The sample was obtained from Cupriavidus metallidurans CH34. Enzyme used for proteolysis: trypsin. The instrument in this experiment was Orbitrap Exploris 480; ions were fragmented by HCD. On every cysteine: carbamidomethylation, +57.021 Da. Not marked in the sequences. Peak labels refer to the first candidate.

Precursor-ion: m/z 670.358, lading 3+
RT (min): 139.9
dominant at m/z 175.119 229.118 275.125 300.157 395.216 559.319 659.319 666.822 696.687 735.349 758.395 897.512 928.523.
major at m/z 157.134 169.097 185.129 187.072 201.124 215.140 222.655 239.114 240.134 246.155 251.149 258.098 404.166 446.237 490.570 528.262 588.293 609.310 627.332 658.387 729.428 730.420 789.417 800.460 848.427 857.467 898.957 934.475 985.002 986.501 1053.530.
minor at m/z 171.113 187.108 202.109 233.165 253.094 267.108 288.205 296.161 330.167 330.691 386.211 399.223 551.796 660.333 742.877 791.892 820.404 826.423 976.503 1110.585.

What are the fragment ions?
175.119 -> y1+ +R, 246.155 -> y2+ +A, 446.237 -> y4+ +AE, 559.319 -> y5+ +L, 658.387 -> y6+ +V, 729.428 -> y7+ +A, 800.460 -> y8+ +A, 897.512 -> y9+ +P, 229.118 -> b2+ +VE, 300.157 -> b3+ +A, 528.262 -> b5+ +ID, 627.332 -> b6+ +V, 201.124 -> a2+, 240.134 -> internal PAA, 399.223 -> internal AIDV

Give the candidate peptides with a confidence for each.
VEAIDVIADADPAAVLAEAR
Conf.: 0.99

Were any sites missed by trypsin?
None.